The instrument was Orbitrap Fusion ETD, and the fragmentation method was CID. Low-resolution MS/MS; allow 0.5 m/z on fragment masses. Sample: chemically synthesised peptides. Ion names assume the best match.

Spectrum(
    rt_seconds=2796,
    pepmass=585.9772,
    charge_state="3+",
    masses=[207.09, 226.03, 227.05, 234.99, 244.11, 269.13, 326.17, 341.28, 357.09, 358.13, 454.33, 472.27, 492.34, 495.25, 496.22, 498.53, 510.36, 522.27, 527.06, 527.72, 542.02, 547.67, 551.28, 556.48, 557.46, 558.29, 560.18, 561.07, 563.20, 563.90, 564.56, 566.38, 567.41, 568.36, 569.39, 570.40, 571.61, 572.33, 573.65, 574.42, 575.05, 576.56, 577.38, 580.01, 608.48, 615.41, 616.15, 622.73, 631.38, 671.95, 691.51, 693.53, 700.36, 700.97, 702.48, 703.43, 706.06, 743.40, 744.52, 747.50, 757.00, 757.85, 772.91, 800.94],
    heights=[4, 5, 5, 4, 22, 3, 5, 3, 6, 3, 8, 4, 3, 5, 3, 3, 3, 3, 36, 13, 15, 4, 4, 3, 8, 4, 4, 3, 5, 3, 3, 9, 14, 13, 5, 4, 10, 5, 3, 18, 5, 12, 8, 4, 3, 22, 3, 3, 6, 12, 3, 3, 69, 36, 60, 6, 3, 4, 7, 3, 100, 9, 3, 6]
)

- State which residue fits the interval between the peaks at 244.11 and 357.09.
  The two peaks differ by 112.98; this matches leucine or isoleucine (L/I), residue mass 113.08.

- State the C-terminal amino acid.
  H = histidine.

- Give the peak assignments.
  244.11 [b2] | 269.13 [y2] | 357.09 [b3] | 495.25 [y4] | 527.06 [b5] | 571.61 [y9 2+] | 615.41 [y10 2+] | 671.95 [y11 2+] | 700.36 [y12 2+] | 757.00 [y13 2+]

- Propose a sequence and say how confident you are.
  DQLGLSFHLHLPELH
Confidence in the match: 0.99

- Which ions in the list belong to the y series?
  y2, y4, y9, y10, y11, y12 and y13.

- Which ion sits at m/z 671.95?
  That's y11 2+ at m/z 671.95, in other words the last 11 residues (LSFHLHLPELH), charge 2+.